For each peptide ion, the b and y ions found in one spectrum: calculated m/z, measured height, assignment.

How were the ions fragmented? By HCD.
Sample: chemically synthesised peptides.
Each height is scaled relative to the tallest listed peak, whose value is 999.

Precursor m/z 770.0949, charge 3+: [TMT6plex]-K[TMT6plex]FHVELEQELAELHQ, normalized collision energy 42
550.337 Th, 999 [b5^2+]; 436.281 Th, 689 [b3^2+]; 671.400 Th, 649 [b7^2+]; 799.951 Th, 629 [b9^2+]; 735.429 Th, 509 [b8^2+];
284.135 Th, 430 [y2]; 606.879 Th, 400 [b6^2+]; 485.816 Th, 290 [b4^2+]; 147.076 Th, 190 [y1]; 587.428 Th, 170 [b1];
856.493 Th, 100 [b10^2+]; 871.555 Th, 100 [b3]; 367.752 Th, 90 [b2^2+]; 294.218 Th, 80 [b1^2+]; 734.497 Th, 70 [b2];
397.219 Th, 60 [y3]; 1099.666 Th, 60 [b5]; 970.624 Th, 40 [b4]; 892.011 Th, 30 [b11^2+]; 597.299 Th, 20 [y5];
1212.750 Th, 20 [b6]; 1341.793 Th, 20 [b7]

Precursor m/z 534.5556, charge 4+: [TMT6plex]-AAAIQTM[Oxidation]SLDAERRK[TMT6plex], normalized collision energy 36
443.282 Th, 999 [b3]; 556.366 Th, 632 [b4]; 602.354 Th, 323 [y8^2+]; 230.164 Th, 309 [y3^3+]; 296.857 Th, 279 [y5^3+];
444.782 Th, 176 [y5^2+]; 684.424 Th, 162 [b5]; 344.743 Th, 147 [y3^2+]; 726.396 Th, 147 [y10^2+]; 372.244 Th, 132 [b2];
376.276 Th, 118 [y1]; 502.296 Th, 103 [y6^2+]; 558.838 Th, 88 [y7^2+]; 675.872 Th, 88 [y9^2+]; 484.599 Th, 59 [y10^3+];
401.905 Th, 44 [y8^3+]; 527.286 Th, 44 [y11^3+]; 301.207 Th, 29 [b1]; 450.917 Th, 29 [y9^3+]; 785.472 Th, 29 [b6];
790.425 Th, 29 [y11^2+]; 372.894 Th, 15 [y7^3+]

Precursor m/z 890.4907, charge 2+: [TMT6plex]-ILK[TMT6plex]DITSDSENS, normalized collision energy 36
672.911 Th, 999 [b8^2+]; 780.948 Th, 260 [b10^2+]; 716.427 Th, 210 [b9^2+]; 343.254 Th, 200 [b1]; 837.969 Th, 190 [b11^2+];
571.881 Th, 160 [b6^2+]; 928.623 Th, 110 [b4]; 615.397 Th, 100 [b7^2+]; 456.338 Th, 90 [b2]; 220.093 Th, 50 [y2];
1344.814 Th, 40 [b8]; 813.596 Th, 30 [b3]; 1041.707 Th, 30 [b5]; 1142.755 Th, 30 [b6]; 1324.643 Th, 10 [y10]

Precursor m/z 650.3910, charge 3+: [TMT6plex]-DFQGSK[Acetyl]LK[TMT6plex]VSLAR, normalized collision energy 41
175.119 Th, 999 [y1]; 345.197 Th, 849 [b1]; 702.916 Th, 559 [b8^2+]; 802.988 Th, 350 [y12^2+]; 492.266 Th, 290 [b2];
620.324 Th, 290 [b3]; 446.272 Th, 280 [y4]; 764.378 Th, 280 [b5]; 795.966 Th, 280 [b10^2+]; 934.483 Th, 260 [b6];
677.346 Th, 250 [b4]; 545.341 Th, 230 [y5]; 888.027 Th, 230 [b12^2+]; 665.424 Th, 190 [y10^2+]; 729.454 Th, 160 [y11^2+];
246.156 Th, 150 [y2]; 1047.567 Th, 140 [b7]; 902.598 Th, 130 [y6]; 359.240 Th, 110 [y3]; 752.450 Th, 110 [b9^2+];
1329.842 Th, 110 [y10]; 1015.683 Th, 100 [y7]; 636.914 Th, 80 [y9^2+]; 508.345 Th, 70 [y7^2+]; 451.803 Th, 60 [y6^2+];
1185.788 Th, 60 [y8]; 593.398 Th, 50 [y8^2+]

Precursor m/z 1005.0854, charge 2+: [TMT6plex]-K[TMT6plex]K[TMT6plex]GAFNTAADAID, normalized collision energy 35
846.506 Th, 999 [b10^2+]; 882.025 Th, 300 [b11^2+]; 753.474 Th, 190 [b8^2+]; 717.955 Th, 150 [b7^2+]; 667.432 Th, 140 [b6^2+];
788.993 Th, 130 [b9^2+]; 938.567 Th, 70 [b12^2+]; 587.428 Th, 30 [b1]; 247.129 Th, 10 [y2]; 944.686 Th, 10 [b2];
1219.813 Th, 10 [b5]; 1333.856 Th, 10 [b6]

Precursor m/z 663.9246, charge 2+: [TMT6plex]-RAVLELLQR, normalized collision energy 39
175.119 Th, 999 [y1]; 399.755 Th, 440 [b5^2+]; 529.346 Th, 380 [y4]; 798.503 Th, 350 [b5]; 456.297 Th, 340 [b6^2+];
941.578 Th, 310 [y8]; 386.271 Th, 270 [b1]; 576.869 Th, 270 [b8^2+]; 512.839 Th, 260 [b7^2+]; 1152.730 Th, 180 [b8];
911.588 Th, 170 [b6]; 1024.672 Th, 140 [b7]; 303.178 Th, 90 [y2]; 771.472 Th, 90 [y6]; 870.541 Th, 90 [y7];
669.461 Th, 60 [b4]; 416.262 Th, 50 [y3]; 457.308 Th, 50 [b2]; 556.377 Th, 50 [b3]; 658.388 Th, 50 [y5];
335.234 Th, 40 [b4^2+]

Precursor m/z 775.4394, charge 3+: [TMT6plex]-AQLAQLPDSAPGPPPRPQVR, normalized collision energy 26
629.854 Th, 999 [y12^2+]; 1066.609 Th, 289 [b8]; 854.530 Th, 184 [b6]; 175.119 Th, 131 [y1]; 550.820 Th, 131 [y10^2+];
735.894 Th, 105 [y14^2+]; 741.446 Th, 105 [b5]; 1075.600 Th, 105 [b19^2+]; 301.207 Th, 79 [b1]; 891.984 Th, 79 [y17^2+];
429.266 Th, 53 [b2]; 473.783 Th, 53 [y8^2+]; 499.299 Th, 53 [y4]; 613.387 Th, 53 [b4]; 792.436 Th, 53 [y15^2+];
913.510 Th, 53 [b16^2+]; 948.526 Th, 53 [y18^2+]; 1012.555 Th, 53 [y19^2+]; 1224.679 Th, 53 [b10]; 586.338 Th, 26 [y11^2+];
856.466 Th, 26 [y16^2+]

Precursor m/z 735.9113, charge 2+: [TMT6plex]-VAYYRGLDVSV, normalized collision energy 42
584.322 Th, 999 [b8^2+]; 563.339 Th, 440 [b3]; 329.239 Th, 350 [b1]; 400.276 Th, 320 [b2]; 726.402 Th, 200 [b4];
1142.584 Th, 180 [y10]; 205.118 Th, 150 [y2]; 441.755 Th, 110 [b5^2+]; 118.086 Th, 50 [y1]; 470.266 Th, 50 [b6^2+];
633.856 Th, 50 [b9^2+]; 1071.547 Th, 50 [y9]; 882.503 Th, 40 [b5]; 1167.636 Th, 40 [b8]; 526.808 Th, 30 [b7^2+];
908.484 Th, 30 [y8]; 745.420 Th, 20 [y7]